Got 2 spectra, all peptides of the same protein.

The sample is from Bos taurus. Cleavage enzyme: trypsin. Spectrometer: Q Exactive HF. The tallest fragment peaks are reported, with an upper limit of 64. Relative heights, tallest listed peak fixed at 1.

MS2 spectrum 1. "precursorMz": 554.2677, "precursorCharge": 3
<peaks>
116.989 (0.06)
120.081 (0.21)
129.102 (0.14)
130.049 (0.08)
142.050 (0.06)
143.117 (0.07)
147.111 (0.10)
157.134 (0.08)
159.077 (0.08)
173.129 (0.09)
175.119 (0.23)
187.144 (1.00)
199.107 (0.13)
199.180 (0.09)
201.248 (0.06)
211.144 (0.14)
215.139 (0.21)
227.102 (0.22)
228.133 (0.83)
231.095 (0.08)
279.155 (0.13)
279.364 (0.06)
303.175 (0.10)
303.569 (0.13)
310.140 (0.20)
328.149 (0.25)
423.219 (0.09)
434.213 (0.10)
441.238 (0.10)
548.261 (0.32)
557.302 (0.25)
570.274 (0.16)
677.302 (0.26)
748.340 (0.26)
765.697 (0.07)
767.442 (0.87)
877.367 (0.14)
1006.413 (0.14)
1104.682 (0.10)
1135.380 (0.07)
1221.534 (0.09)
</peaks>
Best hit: TLPETIEEAENMQR
Probability correct: 99%
Other contenders: none close
Annotated peaks:
- y_1, 175.12
- y_2, 303.18
- y_3, 434.21
- y_4, 548.26
- y_5, 677.30
- y_6, 748.34
- y_7, 877.37
- y_8, 1006.41
- b_2, 215.14
- b_4, 441.24
- b_4-18, 423.22
- a_2, 187.14
- internal PET-18, 310.14
- internal PET, 328.15
- internal PETIE, 570.27

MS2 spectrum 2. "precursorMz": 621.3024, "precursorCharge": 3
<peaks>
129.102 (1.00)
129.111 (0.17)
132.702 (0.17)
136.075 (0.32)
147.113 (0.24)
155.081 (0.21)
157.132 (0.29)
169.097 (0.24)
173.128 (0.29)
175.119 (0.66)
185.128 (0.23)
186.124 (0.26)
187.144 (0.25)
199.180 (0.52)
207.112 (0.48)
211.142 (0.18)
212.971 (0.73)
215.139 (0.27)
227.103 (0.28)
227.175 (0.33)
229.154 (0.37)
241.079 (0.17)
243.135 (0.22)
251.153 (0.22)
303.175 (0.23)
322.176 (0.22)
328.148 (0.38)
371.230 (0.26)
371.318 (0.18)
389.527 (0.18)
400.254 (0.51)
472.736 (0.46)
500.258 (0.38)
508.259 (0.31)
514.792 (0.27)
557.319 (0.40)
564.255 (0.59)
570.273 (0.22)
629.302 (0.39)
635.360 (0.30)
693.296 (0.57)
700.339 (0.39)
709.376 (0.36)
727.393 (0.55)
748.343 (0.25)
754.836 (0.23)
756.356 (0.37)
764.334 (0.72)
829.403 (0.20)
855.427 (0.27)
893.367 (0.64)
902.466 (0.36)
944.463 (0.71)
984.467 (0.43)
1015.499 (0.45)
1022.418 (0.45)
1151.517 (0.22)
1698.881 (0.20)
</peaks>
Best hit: GKTLPETIEEAENM[Oxidation]QR
Probability correct: 99%
Other contenders: none close
Annotated peaks:
- y_1, 175.12
- y_2, 303.18
- y_4, 564.26
- y_5, 693.30
- y_6, 764.33
- y_7, 893.37
- y_8, 1022.42
- b_2, 186.12
- b_4, 400.25
- b_7, 727.39
- y_4-64, 500.26
- y_5-64, 629.30
- y_6-64, 700.34
- b_2-17, 169.10
- internal PET, 328.15
- internal PETIE, 570.27

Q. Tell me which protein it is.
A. Solute carrier family 22 member 2 (SLC22A2, E1BHW6).

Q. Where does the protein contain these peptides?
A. GKTLPETIEEAENMQR (513-528), TLPETIEEAENMQR (515-528).

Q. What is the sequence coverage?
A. 3% of the protein: 16 of 549 residues.